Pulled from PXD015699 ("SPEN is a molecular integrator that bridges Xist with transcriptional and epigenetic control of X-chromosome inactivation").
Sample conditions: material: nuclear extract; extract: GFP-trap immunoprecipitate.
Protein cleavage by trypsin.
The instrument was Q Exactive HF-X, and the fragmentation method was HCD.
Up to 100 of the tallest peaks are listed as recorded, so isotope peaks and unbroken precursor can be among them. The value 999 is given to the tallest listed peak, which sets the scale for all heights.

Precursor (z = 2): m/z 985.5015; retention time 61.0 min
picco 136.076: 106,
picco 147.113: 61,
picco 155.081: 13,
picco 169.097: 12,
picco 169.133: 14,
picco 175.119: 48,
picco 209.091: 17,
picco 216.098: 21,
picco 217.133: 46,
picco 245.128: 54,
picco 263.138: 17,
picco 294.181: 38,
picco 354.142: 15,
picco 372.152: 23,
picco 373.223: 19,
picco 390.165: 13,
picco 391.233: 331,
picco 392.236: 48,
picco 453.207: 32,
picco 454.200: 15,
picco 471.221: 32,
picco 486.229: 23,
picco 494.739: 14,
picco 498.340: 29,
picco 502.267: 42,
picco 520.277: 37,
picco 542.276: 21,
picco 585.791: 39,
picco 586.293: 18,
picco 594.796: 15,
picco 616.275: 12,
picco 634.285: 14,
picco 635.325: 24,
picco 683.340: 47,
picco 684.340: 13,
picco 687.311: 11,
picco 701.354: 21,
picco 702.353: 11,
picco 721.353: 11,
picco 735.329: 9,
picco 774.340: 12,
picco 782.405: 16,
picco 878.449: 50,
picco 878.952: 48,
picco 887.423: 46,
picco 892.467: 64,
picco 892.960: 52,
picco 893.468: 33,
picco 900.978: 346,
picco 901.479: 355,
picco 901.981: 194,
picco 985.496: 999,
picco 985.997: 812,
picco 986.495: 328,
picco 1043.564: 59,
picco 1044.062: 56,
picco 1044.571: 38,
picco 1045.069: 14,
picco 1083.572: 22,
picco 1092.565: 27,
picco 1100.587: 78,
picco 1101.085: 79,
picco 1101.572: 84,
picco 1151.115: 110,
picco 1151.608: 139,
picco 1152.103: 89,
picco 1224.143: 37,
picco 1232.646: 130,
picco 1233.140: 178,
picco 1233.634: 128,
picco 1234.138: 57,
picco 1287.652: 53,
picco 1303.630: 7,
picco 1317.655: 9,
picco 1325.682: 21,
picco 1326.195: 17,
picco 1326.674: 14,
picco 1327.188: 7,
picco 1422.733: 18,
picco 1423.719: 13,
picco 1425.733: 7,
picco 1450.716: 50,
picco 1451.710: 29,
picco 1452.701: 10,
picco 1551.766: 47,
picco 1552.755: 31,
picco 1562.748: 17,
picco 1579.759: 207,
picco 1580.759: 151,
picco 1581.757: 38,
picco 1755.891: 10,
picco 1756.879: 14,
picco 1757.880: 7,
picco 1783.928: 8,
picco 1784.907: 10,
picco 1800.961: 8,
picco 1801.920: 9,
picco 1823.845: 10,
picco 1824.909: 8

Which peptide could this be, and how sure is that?
REAESNSITLSVYEPFK
Reliability: confident, 99%
Competing matches: -

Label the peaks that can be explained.
147.113 (y1+), 294.181 (y2+), 391.233 (y3+), 520.277 (y4+), 683.340 (y5+), 782.405 (y6+), 1083.572 (y9+), 486.229 (b4+), 687.311 (b6+), 774.340 (b7+), 887.423 (b8+), 494.739 (b9++), 594.796 (b11++), 1287.652 (b12+), 1450.716 (b13+), 1579.759 (b14+), 373.223 (y3-H2O+), 502.267 (y4-H2O+), 542.276 (b10-H2O++), 585.791 (b11-H2O++), 635.325 (b12-H2O++), 1551.766 (a14+), 985.496 (p++), 217.133 (PF-CO internal), 245.128 (PF internal), 263.138 (VY internal), 372.152 (YEP-H2O internal), 390.165 (YEP internal), 136.076 (imm(Y)), 392.236 (y3+ isotope), 586.293 (b11-H2O++ isotope), 684.340 (y5+ isotope), 985.997 (p++ isotope), 986.495 (p++ 2nd isotope), 1451.710 (b13+ isotope), 1452.701 (b13+ 2nd isotope), 1580.759 (b14+ isotope), 1581.757 (b14+ 2nd isotope)

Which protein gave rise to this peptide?
Zinc finger protein 532 (Znf532, Q6NXK2), residues 202 to 218 (shared; other genes: 1).

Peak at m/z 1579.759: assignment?
m/z 1579.759 is labelled b14+, which refers to the first 14 residues (REAESNSITLSVYE), charge 1+.